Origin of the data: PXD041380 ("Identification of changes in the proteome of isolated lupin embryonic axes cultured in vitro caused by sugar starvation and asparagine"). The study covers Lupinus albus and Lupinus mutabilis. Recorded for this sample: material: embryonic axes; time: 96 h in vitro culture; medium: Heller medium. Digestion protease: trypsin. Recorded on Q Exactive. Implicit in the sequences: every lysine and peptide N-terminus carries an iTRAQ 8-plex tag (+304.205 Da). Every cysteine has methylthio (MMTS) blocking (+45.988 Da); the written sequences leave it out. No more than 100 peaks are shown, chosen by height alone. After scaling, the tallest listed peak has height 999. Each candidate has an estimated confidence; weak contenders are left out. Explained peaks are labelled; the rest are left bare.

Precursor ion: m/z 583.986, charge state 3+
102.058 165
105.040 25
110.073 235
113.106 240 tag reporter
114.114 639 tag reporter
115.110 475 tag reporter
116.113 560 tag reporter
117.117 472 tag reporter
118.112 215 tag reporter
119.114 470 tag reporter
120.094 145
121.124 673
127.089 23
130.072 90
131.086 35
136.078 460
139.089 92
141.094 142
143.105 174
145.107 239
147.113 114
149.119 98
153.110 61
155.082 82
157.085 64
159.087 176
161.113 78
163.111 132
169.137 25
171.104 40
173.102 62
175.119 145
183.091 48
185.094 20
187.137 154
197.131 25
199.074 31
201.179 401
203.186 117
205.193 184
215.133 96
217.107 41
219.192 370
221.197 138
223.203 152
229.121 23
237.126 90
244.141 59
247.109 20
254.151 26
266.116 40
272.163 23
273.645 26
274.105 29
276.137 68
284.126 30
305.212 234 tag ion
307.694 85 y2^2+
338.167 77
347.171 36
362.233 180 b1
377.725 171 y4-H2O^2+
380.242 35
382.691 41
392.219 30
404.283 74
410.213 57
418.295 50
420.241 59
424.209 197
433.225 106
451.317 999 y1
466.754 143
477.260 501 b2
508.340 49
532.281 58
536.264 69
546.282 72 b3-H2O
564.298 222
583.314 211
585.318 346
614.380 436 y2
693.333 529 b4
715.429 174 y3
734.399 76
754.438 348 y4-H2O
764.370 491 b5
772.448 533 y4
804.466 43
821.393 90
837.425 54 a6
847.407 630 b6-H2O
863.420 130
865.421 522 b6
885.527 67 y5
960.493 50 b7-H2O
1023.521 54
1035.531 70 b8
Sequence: GN[Deamidated]SEATLGTYK
Estimated confidence: 0.99
Lower-ranked matches: nothing close
PTMs: deamidation on N2
Molecular formula: C62[13C]14H124N18[15N]2O26
Bonds covered: 9 of 10
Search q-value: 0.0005
Measured neutral mass: 1748.936 Da
Order taken from the database: S3-E4